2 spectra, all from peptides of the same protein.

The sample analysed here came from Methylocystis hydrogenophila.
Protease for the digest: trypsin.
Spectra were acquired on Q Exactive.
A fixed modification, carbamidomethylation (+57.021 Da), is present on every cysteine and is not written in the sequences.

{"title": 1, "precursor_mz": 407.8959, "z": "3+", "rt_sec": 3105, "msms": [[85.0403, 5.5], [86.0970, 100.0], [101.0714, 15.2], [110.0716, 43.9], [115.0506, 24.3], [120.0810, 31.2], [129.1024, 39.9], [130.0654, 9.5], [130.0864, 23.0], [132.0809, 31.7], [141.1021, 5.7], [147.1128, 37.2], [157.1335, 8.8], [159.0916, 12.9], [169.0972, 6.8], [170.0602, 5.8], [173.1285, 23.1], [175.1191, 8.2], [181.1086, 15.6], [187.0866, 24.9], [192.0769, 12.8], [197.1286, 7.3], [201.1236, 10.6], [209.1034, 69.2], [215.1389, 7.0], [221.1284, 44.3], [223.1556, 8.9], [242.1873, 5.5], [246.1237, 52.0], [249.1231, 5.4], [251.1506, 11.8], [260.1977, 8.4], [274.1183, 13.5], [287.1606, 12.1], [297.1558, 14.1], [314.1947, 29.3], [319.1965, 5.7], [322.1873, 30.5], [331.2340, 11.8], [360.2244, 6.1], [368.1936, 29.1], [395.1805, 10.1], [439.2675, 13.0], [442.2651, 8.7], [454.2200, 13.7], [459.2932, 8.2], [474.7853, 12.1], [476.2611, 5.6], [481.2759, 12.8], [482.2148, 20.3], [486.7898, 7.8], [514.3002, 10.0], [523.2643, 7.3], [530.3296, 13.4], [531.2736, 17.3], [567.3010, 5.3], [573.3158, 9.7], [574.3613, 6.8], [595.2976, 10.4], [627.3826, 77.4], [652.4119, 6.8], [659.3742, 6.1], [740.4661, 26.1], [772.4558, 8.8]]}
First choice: SWAHLPAQAIK
How sure: near certain
Annotation: 86.0970 [imm. L/I], 101.0714 [imm. Q], 110.0716 [imm. H], 129.1024 [y1-H2O], 130.0864 [y1-NH3], 141.1021 [PA-CO internal], 147.1128 [y1], 159.0916 [imm. W], 169.0972 [PA internal], 181.1086 [AH-CO internal], 209.1034 [AH internal], 223.1556 [HL-CO internal], 242.1873 [y2-H2O], 246.1237 [a2], 251.1506 [HL internal], 260.1977 [y2], 274.1183 [b2], 297.1558 [PAQ internal], 314.1947 [y6^2+], 322.1873 [AHL internal], 331.2340 [y3], 368.1936 [PAQA internal], 395.1805 [WAH internal], 439.2675 [y8^2+], 442.2651 [y4-NH3], 454.2200 [a4], 459.2932 [y4], 474.7853 [y9^2+], 481.2759 [PAQAI internal], 482.2148 [b4], 530.3296 [y5], 567.3010 [a5], 595.2976 [b5], 627.3826 [y6], 740.4661 [y7]

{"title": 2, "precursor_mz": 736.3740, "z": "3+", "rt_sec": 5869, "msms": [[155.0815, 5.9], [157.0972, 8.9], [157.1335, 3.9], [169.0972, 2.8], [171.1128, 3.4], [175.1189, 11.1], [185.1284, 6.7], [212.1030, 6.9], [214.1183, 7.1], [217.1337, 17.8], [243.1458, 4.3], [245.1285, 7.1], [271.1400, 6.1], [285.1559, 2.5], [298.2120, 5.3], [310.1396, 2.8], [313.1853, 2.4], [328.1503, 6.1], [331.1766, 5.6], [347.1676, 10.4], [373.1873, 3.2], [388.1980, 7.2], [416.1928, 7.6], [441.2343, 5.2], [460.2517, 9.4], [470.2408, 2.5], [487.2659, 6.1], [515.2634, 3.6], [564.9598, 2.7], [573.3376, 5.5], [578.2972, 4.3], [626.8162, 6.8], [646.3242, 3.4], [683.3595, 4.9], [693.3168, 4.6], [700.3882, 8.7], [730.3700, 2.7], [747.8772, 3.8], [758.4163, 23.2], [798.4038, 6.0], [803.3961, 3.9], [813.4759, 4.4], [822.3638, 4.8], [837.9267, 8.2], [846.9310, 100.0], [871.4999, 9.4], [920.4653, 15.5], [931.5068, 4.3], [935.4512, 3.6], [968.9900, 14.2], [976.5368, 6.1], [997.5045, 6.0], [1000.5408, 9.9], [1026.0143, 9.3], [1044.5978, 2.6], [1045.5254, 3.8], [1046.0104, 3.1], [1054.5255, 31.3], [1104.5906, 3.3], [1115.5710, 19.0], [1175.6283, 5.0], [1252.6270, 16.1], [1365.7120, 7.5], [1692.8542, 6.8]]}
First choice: VGGGPFPTELHDEIGQLIGDR
How sure: near certain
Annotation: 155.0815 [GP internal], 157.0972 [b2], 171.1128 [IG internal], 175.1189 [y1], 212.1030 [GGP internal], 214.1183 [b3], 217.1337 [PF-CO internal], 243.1458 [a4], 245.1285 [PF internal], 271.1400 [b4], 310.1396 [PTE-H2O internal], 328.1503 [PTE internal], 347.1676 [y3], 441.2343 [PTEL internal], 460.2517 [y4], 487.2659 [a6], 515.2634 [b6], 573.3376 [y5], 578.2972 [PTELH internal], 626.8162 [y11^2+], 683.3595 [y12^2+], 693.3168 [PTELHD internal], 730.3700 [precursor-H2O^3+], 747.8772 [y13^2+], 758.4163 [y7], 798.4038 [y14^2+], 837.9267 [y15-H2O^2+], 846.9310 [y15^2+], 871.4999 [y8], 920.4653 [y16^2+], 968.9900 [y17^2+], 997.5045 [y18^2+], 1000.5408 [y9], 1026.0143 [y19^2+], 1045.5254 [y20-H2O^2+], 1046.0104 [y20-NH3^2+], 1054.5255 [y20^2+], 1115.5710 [y10], 1252.6270 [y11], 1365.7120 [y12], 1692.8542 [y15]

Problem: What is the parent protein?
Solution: Adenylosuccinate synthetase (purA, A0ABX6EM86, Methylocystis rosea).

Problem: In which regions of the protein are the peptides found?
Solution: VGGGPFPTELHDEIGQLIGDR (273-293), SWAHLPAQAIK (386-396).

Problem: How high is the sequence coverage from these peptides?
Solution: Sequence coverage is 7% (32 of 430 residues).